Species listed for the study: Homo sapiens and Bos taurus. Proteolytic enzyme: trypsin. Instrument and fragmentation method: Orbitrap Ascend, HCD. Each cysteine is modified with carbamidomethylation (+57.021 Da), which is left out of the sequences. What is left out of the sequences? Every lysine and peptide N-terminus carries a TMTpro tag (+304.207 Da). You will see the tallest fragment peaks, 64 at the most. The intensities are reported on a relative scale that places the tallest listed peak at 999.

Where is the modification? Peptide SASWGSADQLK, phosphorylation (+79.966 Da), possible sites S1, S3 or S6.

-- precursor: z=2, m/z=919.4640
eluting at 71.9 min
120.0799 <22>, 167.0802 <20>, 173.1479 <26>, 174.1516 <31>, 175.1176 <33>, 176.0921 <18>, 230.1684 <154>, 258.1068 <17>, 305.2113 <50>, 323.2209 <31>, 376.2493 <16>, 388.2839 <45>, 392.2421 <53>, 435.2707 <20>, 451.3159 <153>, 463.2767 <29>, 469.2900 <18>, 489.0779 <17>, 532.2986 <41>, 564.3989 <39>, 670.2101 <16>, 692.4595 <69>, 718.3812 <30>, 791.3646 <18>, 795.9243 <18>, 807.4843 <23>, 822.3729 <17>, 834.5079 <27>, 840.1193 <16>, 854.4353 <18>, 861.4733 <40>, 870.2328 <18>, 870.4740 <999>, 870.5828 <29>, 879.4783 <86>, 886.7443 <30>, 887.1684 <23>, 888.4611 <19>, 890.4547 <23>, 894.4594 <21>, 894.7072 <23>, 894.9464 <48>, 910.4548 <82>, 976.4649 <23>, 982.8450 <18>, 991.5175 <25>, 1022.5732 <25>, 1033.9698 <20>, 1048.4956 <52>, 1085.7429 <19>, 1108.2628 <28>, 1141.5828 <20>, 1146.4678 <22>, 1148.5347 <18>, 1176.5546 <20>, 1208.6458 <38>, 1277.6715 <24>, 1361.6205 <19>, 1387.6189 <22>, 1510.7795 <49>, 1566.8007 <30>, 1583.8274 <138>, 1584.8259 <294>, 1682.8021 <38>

The modification is placed on S3, which gives SAS(ph)WGSADQLK. When tested against b1+ at 392.2421 and b2+ at 463.2767, the placement at S3 holds and the placement at S1 does not. Modification at S3 explains y7+ at 1022.5732 and y8+ at 1208.6458; modification at S6 does not.

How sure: 0.99
Explained peaks: whole tag = 305.21 | b1+ = 392.24 | y1+ = 451.32 | b2+ = 463.28 | b3-H3PO4+ = 532.30 | y2+ = 564.40 | y3+ = 692.46 | b4-H3PO4+ = 718.38 | y4+ = 807.48 | precursor-H3PO4++ = 870.47 | precursor-H2O++ = 910.45 | y7+ = 1022.57 | b8-H3PO4+ = 1048.50 | b8+ = 1146.47 | b9-H3PO4+ = 1176.55 | y8+ = 1208.65 | y9-H3PO4+ = 1277.67 | b10+ = 1387.62